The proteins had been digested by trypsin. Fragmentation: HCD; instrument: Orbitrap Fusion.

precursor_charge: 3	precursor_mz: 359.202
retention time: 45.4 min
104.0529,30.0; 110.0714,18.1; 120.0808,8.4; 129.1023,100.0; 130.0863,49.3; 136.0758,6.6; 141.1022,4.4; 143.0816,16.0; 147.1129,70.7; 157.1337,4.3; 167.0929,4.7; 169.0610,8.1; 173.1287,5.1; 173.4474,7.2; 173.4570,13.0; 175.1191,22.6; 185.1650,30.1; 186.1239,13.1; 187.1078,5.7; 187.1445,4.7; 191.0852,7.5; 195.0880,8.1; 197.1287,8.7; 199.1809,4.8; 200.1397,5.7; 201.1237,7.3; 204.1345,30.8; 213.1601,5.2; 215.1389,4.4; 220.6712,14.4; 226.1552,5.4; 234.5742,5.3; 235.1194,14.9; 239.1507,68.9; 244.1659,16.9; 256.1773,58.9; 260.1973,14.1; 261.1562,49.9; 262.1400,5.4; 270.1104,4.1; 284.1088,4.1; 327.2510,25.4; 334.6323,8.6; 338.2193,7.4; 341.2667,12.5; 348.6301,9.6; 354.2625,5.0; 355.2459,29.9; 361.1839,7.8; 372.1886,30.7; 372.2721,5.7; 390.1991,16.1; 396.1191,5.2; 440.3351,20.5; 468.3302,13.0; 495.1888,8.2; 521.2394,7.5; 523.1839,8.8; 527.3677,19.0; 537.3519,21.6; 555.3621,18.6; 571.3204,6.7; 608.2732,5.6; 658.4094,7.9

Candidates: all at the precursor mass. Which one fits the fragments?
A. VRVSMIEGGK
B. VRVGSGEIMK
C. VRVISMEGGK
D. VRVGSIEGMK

C = VRVISMEGGK. b and y ions matched: 7 for A, 4 for B, 11 for C and 4 for D.

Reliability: 0.99
Peak assignments: imm. M = 104.0529, b2-NH3(2+) = 120.0808, y1-H2O = 129.1023, y1-NH3 = 130.0863, y1 = 147.1129, internal IS-CO = 173.1287, internal VI-CO = 185.1650, y2-H2O = 186.1239, y2-NH3 = 187.1078, internal IS = 201.1237, y2 = 204.1345, internal VI = 213.1601, b4-NH3(2+) = 226.1552, b2-NH3 = 239.1507, b2 = 256.1773, y3 = 261.1562, a3 = 327.2510, b3-NH3 = 338.2193, b3 = 355.2459, y7(2+) = 361.1839, y4-H2O = 372.1886, y4 = 390.1991, a4 = 440.3351, b4 = 468.3302, y5 = 521.2394, a5 = 527.3677, b5-H2O = 537.3519, b5 = 555.3621, y6 = 608.2732